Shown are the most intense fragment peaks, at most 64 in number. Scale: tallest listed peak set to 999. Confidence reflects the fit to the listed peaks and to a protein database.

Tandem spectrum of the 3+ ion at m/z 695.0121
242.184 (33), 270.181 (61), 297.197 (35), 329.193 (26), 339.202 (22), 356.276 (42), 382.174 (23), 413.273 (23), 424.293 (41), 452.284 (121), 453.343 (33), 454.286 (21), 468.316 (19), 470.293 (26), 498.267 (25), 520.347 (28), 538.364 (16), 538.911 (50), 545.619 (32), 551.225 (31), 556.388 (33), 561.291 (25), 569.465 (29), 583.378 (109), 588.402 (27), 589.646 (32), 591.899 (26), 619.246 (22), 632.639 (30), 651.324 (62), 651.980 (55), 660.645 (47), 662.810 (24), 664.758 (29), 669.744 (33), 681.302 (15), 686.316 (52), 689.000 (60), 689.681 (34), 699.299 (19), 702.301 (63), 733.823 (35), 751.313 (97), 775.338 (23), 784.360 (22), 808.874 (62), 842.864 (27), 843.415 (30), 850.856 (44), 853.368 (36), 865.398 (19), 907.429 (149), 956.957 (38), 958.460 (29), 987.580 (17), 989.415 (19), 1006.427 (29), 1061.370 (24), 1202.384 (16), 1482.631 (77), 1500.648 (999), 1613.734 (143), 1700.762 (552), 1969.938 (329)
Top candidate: IGVLSLPSFYADMEGGDRR
Estimated probability: 90%
Mods: none
Theoretical neutral mass: 2082.0204 Da
Precursor mass error: -2.9 ppm
Cleavages seen: 8 of 18
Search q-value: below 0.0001
Observed mass: 2082.014 Da
Stretches of unproven order: S8-Y10, A11-R19
Ions assigned:
242.184 33 a_3
270.181 61 b_3
297.197 35 n/a
329.193 26 n/a
339.202 22 n/a
356.276 42 n/a
382.174 23 FYA internal
413.273 23 VLSL internal
424.293 41 n/a
452.284 121 b_5-H2O
453.343 33 n/a
454.286 21 n/a
468.316 19 n/a
470.293 26 b_5
498.267 25 n/a
520.347 28 n/a
538.364 16 n/a
538.911 50 n/a
545.619 32 n/a
551.225 31 n/a
556.388 33 n/a
561.291 25 n/a
569.465 29 n/a
583.378 109 b_6
588.402 27 n/a
589.646 32 n/a
591.899 26 n/a
619.246 22 n/a
632.639 30 n/a
651.324 62 n/a
651.980 55 n/a
660.645 47 n/a
662.810 24 n/a
664.758 29 n/a
669.744 33 n/a
681.302 15 n/a
686.316 52 n/a
689.000 60 p-H2O^3
689.681 34 n/a
699.299 19 n/a
702.301 63 y_12^2
733.823 35 n/a
751.313 97 n/a
775.338 23 n/a
784.360 22 n/a
808.874 62 n/a
842.864 27 n/a
843.415 30 n/a
850.856 44 n/a
853.368 36 n/a
865.398 19 n/a
907.429 149 y_16^2
956.957 38 y_17^2
958.460 29 n/a
987.580 17 n/a
989.415 19 y_9-NH3
1006.427 29 y_9
1061.370 24 n/a
1202.384 16 n/a
1482.631 77 y_13-H2O
1500.648 999 y_13
1613.734 143 y_14
1700.762 552 y_15
1969.938 329 y_18

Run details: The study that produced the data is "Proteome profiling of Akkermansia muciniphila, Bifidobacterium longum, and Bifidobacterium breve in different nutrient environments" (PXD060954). The sample analysed here came from Akkermansia muciniphila ATCC BAA-835. Conditions of this sample: strain: ATCC BAA-835; treatment: monoculture; medium: BHI base medium; material: cell pellet; time: 24 h. The proteins underwent trypsin digestion. Which instrument? timsTOF Pro.